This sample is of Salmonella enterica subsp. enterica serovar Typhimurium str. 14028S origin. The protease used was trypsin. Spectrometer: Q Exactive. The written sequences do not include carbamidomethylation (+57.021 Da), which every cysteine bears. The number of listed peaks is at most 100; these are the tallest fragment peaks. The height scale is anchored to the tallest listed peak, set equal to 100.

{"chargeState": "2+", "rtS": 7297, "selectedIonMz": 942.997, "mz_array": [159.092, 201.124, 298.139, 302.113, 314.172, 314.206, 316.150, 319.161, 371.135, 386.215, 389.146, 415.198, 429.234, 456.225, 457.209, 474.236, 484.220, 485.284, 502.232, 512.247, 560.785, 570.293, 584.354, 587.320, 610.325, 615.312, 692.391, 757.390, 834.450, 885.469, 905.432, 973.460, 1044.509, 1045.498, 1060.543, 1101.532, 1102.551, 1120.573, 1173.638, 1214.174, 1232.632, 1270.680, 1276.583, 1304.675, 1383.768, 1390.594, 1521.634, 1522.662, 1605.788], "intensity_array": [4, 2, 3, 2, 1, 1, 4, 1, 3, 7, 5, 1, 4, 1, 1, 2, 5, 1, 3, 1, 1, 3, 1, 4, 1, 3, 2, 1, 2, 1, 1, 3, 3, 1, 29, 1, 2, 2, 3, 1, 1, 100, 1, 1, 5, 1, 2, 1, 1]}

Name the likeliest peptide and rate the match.
WDSLLPLPESYVVPGGR, probability 99%

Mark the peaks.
{"159.092": "imm W", "201.124": "internal SL", "298.139": "internal DSL-H2O", "302.113": "b2", "314.206": "internal SLL", "316.150": "internal DSL", "371.135": "b3-H2O", "386.215": "y4", "389.146": "b3", "429.234": "internal DSLL", "474.236": "a4", "484.220": "b4-H2O", "485.284": "y5", "502.232": "b4", "584.354": "y6", "587.320": "y11²⁺", "615.312": "b5", "692.391": "y13²⁺", "834.450": "y8", "1060.543": "y10", "1120.573": "b10-H2O", "1173.638": "y11", "1270.680": "y12", "1383.768": "y13"}
Probably mixed in: AAGYELGKDITLAMDCAASEFYKDGK, 3+, precursor 942.11. Ions: y3 319.161, y5 610.325, y6 757.390, y8 973.460, y9 1044.509, y12 1390.594, y13 1521.634